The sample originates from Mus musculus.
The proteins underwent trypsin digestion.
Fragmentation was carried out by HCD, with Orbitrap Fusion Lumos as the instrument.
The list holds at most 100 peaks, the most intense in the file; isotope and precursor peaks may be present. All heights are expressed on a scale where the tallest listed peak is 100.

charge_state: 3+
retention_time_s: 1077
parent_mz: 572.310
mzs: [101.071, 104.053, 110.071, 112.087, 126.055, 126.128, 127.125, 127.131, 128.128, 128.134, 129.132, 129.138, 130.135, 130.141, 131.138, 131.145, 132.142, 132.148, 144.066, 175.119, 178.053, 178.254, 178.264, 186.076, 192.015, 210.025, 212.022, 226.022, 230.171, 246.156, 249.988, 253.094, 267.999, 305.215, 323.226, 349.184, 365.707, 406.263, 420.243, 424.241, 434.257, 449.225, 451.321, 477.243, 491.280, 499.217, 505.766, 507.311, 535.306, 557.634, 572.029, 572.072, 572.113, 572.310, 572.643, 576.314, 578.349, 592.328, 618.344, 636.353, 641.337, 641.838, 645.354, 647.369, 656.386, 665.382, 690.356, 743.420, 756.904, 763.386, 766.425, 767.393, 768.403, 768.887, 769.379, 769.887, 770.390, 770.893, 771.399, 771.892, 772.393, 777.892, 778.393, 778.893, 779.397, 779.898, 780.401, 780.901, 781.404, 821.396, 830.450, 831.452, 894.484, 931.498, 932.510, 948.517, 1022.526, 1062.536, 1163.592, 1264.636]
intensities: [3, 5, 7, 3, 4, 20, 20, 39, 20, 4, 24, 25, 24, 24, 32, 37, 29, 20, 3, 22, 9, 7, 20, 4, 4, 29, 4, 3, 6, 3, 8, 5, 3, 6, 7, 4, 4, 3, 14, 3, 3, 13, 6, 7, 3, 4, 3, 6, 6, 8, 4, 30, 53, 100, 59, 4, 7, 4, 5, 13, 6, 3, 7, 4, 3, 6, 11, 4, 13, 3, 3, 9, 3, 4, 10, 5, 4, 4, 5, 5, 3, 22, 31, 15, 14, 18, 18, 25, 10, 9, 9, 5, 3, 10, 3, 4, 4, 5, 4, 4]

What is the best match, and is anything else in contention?
[TMTpro]-ETTMTSSTQIRR [99%]

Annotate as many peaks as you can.
- immonium Q, 101.071
- immonium M, 104.053
- immonium R-17, 112.087
- reporter ion, 126.128
- reporter ion, 127.125
- reporter ion, 127.131
- reporter ion, 128.128
- reporter ion, 128.134
- reporter ion, 129.132
- reporter ion, 129.138
- reporter ion, 130.135
- reporter ion, 130.141
- reporter ion, 131.138
- reporter ion, 131.145
- reporter ion, 132.142
- reporter ion, 132.148
- y1, 175.119
- whole tag, 305.215
- a1, 406.263
- y7^2, 424.241
- b1, 434.257
- a2, 507.311
- b2, 535.306
- parent^3, 572.310
- parent^3+i, 572.643
- b3-18, 618.344
- b3, 636.353
- y11^2, 641.337
- y11^2+i, 641.838
- y5-17, 656.386
- y6-17, 743.420
- b4, 767.393
- b4+i, 768.403
- y7-17, 830.450
- y7-17+i, 831.452
- y8-17, 931.498
- y8, 948.517
- y9-17, 1062.536
- y10-17, 1163.592
- y11-17, 1264.636